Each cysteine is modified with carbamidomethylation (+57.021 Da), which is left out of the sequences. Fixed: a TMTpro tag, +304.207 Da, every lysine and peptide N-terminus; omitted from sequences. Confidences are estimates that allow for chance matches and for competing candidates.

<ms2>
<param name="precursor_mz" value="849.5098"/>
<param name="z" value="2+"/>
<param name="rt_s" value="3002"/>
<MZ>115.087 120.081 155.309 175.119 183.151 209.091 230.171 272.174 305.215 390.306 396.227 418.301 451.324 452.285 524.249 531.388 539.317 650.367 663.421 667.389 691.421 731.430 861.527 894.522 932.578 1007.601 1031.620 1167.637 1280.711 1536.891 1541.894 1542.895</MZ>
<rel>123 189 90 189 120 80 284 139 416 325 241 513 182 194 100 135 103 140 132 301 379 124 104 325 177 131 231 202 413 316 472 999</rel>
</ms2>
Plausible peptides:
1. ILCIGAVPGLQPR (0.99)
Error: +4.0 ppm
Matched intensity: 57%
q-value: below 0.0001
Protein: Rho guanine nucleotide exchange factor 17 (Arhgef17, Q80U35)
Position in protein: 1543-1555
Neutral mass: 1697.005 Da
Stretches of unproven order: P8-Q11
Explained peaks: 175.119 (y_1), 272.174 (y_2), 305.215 (cleaved tag), 390.306 (a_1), 396.227 (PGLQ internal), 418.301 (b_1), 531.388 (b_2), 650.367 (y_6-NH3), 663.421 (a_3), 667.389 (y_6), 691.421 (b_3), 861.527 (b_5), 894.522 (y_9), 932.578 (b_6), 1007.601 (y_10), 1031.620 (b_7), 1167.637 (y_11), 1280.711 (y_12)

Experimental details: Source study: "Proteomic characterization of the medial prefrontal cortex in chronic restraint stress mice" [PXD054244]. Sample: Mus musculus. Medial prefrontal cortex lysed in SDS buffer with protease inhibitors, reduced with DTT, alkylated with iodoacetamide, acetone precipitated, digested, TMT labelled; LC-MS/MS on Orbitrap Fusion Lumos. Protein cleavage by trypsin. Spectra were acquired on Orbitrap Fusion Lumos.